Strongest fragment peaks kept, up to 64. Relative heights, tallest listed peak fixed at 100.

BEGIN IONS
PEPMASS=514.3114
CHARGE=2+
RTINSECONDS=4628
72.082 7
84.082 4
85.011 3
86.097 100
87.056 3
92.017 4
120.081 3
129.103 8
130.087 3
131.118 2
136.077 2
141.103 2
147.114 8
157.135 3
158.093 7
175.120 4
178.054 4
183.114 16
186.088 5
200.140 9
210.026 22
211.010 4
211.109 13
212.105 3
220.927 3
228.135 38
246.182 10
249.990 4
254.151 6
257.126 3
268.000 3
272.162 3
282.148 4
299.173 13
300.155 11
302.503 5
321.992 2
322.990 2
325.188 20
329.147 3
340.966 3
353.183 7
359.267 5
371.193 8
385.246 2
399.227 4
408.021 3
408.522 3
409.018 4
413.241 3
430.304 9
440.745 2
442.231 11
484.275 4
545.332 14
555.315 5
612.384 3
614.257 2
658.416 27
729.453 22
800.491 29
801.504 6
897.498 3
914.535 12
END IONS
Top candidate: LNAAIDAIVK, 0.99
Modifications: none | Precursor mass error: +0.9 ppm | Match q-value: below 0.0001
Peak identities: imm V = 72.08; imm K-NH3 = 84.08; imm L/I = 86.10; imm N = 87.06; y1-H2O = 129.10; y1-NH3 = 130.09; y1 = 147.11; internal NA-CO = 158.09; internal NA = 186.09; a2 = 200.14; b2-NH3 = 211.11; b2 = 228.14; y2 = 246.18; internal NAA = 257.13; b3-NH3 = 282.15; b3 = 299.17; internal AID = 300.16; b4-NH3 = 353.18; y3 = 359.27; internal AAID = 371.19; internal DAIV = 399.23; internal IDAI = 413.24; y4 = 430.30; y5 = 545.33; y6 = 658.42; y7 = 729.45; y8 = 800.49; y9 = 914.54

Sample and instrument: Protease for the digest: trypsin. Instrument = Q Exactive.